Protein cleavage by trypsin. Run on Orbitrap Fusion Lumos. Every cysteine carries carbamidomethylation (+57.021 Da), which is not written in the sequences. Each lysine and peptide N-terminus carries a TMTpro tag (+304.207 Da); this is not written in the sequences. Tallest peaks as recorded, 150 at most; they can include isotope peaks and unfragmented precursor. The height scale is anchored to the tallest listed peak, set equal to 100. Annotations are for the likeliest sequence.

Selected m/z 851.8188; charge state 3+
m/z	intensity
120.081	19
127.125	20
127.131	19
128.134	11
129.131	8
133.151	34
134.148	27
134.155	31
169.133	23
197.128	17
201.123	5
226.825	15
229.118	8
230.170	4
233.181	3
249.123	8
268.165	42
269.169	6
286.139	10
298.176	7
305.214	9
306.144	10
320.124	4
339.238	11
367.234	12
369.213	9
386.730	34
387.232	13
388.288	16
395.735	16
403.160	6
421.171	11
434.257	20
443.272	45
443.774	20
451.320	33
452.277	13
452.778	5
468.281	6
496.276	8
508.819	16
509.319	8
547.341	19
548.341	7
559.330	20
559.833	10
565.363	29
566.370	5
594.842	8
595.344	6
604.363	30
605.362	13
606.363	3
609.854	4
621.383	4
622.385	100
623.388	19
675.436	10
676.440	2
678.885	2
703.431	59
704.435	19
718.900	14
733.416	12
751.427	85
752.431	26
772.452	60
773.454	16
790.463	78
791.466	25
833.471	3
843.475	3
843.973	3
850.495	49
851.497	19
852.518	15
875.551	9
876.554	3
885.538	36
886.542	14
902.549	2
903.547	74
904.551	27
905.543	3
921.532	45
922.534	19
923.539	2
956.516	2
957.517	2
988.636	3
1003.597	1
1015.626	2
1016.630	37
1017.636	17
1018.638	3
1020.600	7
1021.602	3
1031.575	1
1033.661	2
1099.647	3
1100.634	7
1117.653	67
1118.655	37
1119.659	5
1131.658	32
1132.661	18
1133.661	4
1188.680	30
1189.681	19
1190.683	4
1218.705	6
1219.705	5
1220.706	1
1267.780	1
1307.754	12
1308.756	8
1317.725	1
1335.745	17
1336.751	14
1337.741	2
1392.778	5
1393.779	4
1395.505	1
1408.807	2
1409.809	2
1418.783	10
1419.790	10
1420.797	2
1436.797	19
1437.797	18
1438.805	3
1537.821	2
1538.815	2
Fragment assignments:
120.081	Imm-F
127.125	reporter ion
127.131	reporter ion
128.134	reporter ion
129.131	reporter ion
133.151	reporter ion
134.148	reporter ion
134.155	reporter ion
169.133	internal PV-CO
197.128	internal PV
201.123	internal SI
229.118	internal ID
249.123	internal FT
268.165	internal PVA
269.169	internal PVA iso1
286.139	internal IDG
298.176	internal TPV
305.214	intact tag
306.144	internal GFT
320.124	internal DGF
367.234	internal PVAV
369.213	internal TPVA
421.171	internal DGFT
434.257	b1
451.320	y1
496.276	internal PVAVE
547.341	b2
548.341	b2 iso1
559.330	y8++
559.833	y8++ iso1
565.363	y2
566.370	y2 iso1
604.363	b3
605.362	b3 iso1
606.363	b3 iso2
609.854	y9++
622.385	y3
623.388	y3 iso1
675.436	a4
676.440	a4 iso1
703.431	b4
704.435	b4 iso1
733.416	y4-H2O
751.427	y4
752.431	y4 iso1
772.452	b5-H2O
773.454	b5-H2O iso1
790.463	b5
791.466	b5 iso1
833.471	y5-NH3
875.551	a6
876.554	a6 iso1
885.538	b6-H2O
886.542	b6-H2O iso1
903.547	b6
904.551	b6 iso1
921.532	y6
922.534	y6 iso1
923.539	y6 iso2
988.636	a7
1016.630	b7
1017.636	b7 iso1
1018.638	b7 iso2
1020.600	y7
1021.602	y7 iso1
1099.647	y8-H2O
1100.634	y8-NH3
1117.653	y8
1118.655	y8 iso1
1119.659	y8 iso2
1131.658	b8
1132.661	b8 iso1
1133.661	b8 iso2
1188.680	b9
1189.681	b9 iso1
1190.683	b9 iso2
1218.705	y9
1219.705	y9 iso1
1220.706	y9 iso2
1307.754	a10
1308.756	a10 iso1
1335.745	b10
1336.751	b10 iso1
1408.807	a11
1409.809	a11 iso1
1418.783	b11-H2O
1419.790	b11-H2O iso1
1420.797	b11-H2O iso2
1436.797	b11
1437.797	b11 iso1
1438.805	b11 iso2
1537.821	y12
1538.815	y12 iso1
Peptide call: ELGVSIIDGFTPVAVEGNK
Conf.: 99%
Modifications: only the fixed ones
Formula: C103[13C]14H191N23[15N]4O35
Theoretical neutral mass: 2552.4347 Da
Matched intensity: 82%
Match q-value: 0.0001
Precursor neutral mass: 2552.435 Da
Residues the ladder does not order: A14-V15